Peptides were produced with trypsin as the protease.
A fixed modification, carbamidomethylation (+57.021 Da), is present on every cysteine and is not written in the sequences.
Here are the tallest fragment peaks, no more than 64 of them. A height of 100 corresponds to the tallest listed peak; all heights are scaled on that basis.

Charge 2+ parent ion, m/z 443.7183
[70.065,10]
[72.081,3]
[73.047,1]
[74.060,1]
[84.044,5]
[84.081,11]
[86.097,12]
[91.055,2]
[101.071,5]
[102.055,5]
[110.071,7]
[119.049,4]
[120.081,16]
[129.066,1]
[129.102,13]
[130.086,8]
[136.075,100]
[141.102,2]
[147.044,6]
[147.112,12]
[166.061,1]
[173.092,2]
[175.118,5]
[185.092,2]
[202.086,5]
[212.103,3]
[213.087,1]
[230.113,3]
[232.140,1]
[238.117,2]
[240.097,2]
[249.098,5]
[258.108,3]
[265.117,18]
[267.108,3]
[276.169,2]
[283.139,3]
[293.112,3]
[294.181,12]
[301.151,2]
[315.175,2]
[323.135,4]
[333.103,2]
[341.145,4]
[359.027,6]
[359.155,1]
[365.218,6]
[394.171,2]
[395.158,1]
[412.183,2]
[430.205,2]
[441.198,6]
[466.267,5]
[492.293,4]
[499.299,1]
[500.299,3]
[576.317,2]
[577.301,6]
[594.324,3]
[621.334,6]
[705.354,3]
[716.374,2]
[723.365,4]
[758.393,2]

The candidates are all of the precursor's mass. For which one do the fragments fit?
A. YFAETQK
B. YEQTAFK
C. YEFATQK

B, YEQTAFK. Looking at matched b and y ions, we get 2 for A, 7 for B and 4 for C.

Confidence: 0.99
Explained peaks: 136.075: immonium Y; 265.117: a_2; 120.081: immonium F; 129.102: y_1-H2O; 294.181: y_2; 147.112: y_1; 84.081: immonium K-NH3; 130.086: y_1-NH3; 365.218: y_3; 577.301: y_5-NH3; 101.071: immonium Q; 466.267: y_4; 84.044: immonium E-H2O; 102.055: immonium E; 341.145: int(EQT-H2O); 723.365: y_6; 212.103: int(QT-H2O); 230.113: int(QT); 594.324: y_5; 258.108: int(EQ); 293.112: b_2; 283.139: int(QTA-H2O); 705.354: y_6-H2O; 240.097: int(EQ-H2O); 301.151: int(QTA); 173.092: int(TA); 276.169: y_2-H2O; 576.317: y_5-H2O; 74.060: immonium T; 359.155: int(EQT)